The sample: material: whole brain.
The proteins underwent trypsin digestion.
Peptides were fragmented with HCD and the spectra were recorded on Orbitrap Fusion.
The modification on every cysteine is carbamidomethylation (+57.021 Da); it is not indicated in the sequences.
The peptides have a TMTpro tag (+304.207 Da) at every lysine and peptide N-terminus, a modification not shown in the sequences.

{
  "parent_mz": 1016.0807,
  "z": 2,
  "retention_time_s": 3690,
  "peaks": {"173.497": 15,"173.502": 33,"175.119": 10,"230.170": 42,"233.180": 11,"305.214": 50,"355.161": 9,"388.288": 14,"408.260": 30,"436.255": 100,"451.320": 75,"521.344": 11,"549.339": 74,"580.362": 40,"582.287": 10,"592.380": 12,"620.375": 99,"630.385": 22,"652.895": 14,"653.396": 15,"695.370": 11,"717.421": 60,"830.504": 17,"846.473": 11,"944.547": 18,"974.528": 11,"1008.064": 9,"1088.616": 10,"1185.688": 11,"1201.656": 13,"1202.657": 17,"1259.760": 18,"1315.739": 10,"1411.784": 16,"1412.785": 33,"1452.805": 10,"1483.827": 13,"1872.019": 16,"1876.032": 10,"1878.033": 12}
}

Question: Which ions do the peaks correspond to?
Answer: 305.214 (tag ion), 355.161 (internal APEG), 408.260 (a1+), 436.255 (b1+), 451.320 (y1+), 521.344 (a2+), 549.339 (b2+), 580.362 (y2+), 582.287 (internal PEGALN), 592.380 (a3+), 620.375 (b3+), 717.421 (b4+), 830.504 (y4+), 846.473 (b5+), 944.547 (y5+), 974.528 (b7+), 1185.688 (y8+), 1201.656 (b9+), 1202.657 (b9+ M+1), 1411.784 (y10+)

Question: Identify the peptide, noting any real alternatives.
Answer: MLAPEGALNIHEK
Confidence: high, 99%

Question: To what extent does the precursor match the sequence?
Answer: Against the calculated m/z of 1016.0813, the error is -0.6 ppm.

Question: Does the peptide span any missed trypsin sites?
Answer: There are none.

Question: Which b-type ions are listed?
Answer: b1, b2, b3, b4, b5, b7 and b9.